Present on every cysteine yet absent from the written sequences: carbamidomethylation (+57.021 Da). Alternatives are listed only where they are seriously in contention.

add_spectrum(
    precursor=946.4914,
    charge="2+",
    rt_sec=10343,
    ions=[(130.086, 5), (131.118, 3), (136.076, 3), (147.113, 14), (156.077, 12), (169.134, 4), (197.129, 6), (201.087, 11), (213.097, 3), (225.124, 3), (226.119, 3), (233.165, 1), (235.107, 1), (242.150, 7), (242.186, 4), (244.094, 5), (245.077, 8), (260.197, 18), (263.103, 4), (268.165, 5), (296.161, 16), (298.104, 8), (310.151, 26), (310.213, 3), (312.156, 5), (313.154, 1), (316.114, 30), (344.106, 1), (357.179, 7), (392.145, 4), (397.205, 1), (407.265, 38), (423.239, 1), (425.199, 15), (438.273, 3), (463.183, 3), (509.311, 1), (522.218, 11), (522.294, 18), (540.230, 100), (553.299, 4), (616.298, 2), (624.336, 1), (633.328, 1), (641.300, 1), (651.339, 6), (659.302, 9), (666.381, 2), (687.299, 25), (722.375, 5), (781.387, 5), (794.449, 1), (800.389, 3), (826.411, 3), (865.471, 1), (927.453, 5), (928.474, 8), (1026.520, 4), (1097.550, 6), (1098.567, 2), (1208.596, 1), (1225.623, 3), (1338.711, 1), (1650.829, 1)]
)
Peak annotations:
310.151: y3
156.077: y1
242.150: b2
357.179: b3
1097.550: y11
927.453: y9
553.299: b5
1026.520: y10
213.097: y2
1225.623: y12
826.411: y8
225.124: b2-NH3
666.381: b6
1338.711: y13
423.239: y4
1208.596: y12-NH3
865.471: b8
794.449: b7
Putative IDs:
- IQDPVLQAVTSQTSLPGH via the M+1 peak [0.90]
PTMs: none
Matched intensity: 18%
Cleavages seen: 12 of 17
Source protein: tRNA (guanine-N(7)-)-methyltransferase (METTL1, Q9UBP6)
Residues: 259-276
Neutral mass: 1890.968 Da (M+1 peak)
Order taken from the database: I1-Q2, P4-V5, S11-S14

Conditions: Sample species: Homo sapiens. Conditions of this sample: material: cell line; strain: HEYA8. Acquired with HCD fragmentation.